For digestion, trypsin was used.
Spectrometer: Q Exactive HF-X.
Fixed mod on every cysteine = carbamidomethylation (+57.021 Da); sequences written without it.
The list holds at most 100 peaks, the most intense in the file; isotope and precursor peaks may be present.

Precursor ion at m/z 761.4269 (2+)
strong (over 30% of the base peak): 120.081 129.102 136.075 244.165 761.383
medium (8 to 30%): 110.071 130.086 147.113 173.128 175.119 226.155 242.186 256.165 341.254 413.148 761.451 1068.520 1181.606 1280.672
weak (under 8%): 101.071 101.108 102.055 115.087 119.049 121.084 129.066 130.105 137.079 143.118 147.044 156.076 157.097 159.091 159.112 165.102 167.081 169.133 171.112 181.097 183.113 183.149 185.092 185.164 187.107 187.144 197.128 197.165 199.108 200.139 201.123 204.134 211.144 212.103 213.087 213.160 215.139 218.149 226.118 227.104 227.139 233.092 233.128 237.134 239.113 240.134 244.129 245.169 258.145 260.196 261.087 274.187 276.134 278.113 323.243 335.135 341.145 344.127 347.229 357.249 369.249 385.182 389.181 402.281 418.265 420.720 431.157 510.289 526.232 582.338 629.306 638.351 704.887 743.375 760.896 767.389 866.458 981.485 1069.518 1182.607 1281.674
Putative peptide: IKVLSDVESGFSLK
Posterior probability: 99%
PTMs: none | Precursor mass error: -3.8 ppm | Bond coverage: 11 of 13 | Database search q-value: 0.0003 | Stretches of unproven order: S9-F11
Assigned peaks: 101.108 [immonium K]; 102.055 [immonium E]; 120.081 [immonium F]; 121.084 [immonium F 13C]; 129.102 [y1-H2O]; 130.086 [y1-NH3]; 130.105 [y1-H2O 13C]; 147.113 [y1]; 242.186 [b2]; 260.196 [y2]; 323.243 [b3-H2O]; 341.254 [b3]; 347.229 [y3]; 638.351 [y6]; 704.887 [y13²⁺]; 767.389 [y7]; 866.458 [y8]; 981.485 [y9]; 1068.520 [y10]; 1069.518 [y10 13C]; 1181.606 [y11]; 1182.607 [y11 13C]; 1280.672 [y12]; 1281.674 [y12 13C]